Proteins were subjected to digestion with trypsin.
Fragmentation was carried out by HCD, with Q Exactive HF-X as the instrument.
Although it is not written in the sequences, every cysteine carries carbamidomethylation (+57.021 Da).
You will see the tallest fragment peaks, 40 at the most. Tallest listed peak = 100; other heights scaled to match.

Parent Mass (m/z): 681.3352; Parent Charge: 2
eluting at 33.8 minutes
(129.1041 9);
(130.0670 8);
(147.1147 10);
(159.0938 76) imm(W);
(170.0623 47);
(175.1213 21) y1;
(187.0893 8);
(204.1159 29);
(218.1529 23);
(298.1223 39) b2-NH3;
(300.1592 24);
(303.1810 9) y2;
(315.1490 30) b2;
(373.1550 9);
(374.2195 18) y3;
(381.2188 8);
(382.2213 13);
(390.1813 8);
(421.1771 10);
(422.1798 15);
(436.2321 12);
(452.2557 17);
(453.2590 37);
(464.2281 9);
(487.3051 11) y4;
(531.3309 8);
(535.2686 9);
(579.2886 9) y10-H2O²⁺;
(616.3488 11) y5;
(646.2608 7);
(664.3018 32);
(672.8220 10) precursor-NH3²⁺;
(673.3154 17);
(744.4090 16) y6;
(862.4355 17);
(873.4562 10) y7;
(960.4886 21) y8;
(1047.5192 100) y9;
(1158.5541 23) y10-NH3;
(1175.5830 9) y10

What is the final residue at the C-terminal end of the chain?
R, that is, arginine.

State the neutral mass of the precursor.
From (m/z − 1.00728) × 2 we get 1360.656 Da.

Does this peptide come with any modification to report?
No reportable modification.

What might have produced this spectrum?
WQSSEQELAQR, 99%

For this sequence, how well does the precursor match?
Computed m/z 681.3258, giving +13.7 ppm error.